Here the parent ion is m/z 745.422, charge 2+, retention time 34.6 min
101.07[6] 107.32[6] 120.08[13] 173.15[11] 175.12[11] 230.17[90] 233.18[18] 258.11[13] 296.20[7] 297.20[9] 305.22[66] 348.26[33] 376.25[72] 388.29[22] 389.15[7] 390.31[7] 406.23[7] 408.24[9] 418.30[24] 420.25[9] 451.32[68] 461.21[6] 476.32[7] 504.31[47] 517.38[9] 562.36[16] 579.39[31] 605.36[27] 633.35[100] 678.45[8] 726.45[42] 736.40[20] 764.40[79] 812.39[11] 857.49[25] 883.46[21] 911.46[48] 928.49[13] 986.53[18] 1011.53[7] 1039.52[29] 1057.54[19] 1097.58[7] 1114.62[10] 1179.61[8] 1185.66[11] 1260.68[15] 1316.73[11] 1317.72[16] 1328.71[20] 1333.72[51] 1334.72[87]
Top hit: [TMTpro]-AQEMFQK[TMTpro]
Confidence in the match: 99%
Alternatives: n/a
Calculated monoisotopic mass: 1488.8256 Da | Explained intensity: 60% | Bond coverage: 6 of 6 | Measured neutral mass: 1488.829 Da | Residues the ladder does not order: none
Fragment matches:
ion	m/z
y1 +K[TMTpro]	451.32
y2 +Q	579.39
y3 +F	726.45
y4 +M	857.49
y5 +E	986.53
b1 +[TMTpro]-A	376.25
b2 +Q	504.31
b3 +E	633.35
b4 +M	764.40
b5 +F	911.46
b6 +Q	1039.52
y2-NH3	562.36
y6-NH3	1097.58
a1	348.26
a2	476.32
a3	605.36
a4	736.40
a5	883.46
a6	1011.53
int(QE)	258.11
int(QEM)	389.15
imm. Q	101.07
imm. F	120.08
whole tag	305.22

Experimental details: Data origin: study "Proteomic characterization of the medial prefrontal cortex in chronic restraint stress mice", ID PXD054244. Sample origin: Mus musculus. Experimental condition: material: medial prefrontal cortex. The proteins underwent trypsin digestion. The peptides were measured on Orbitrap Fusion Lumos.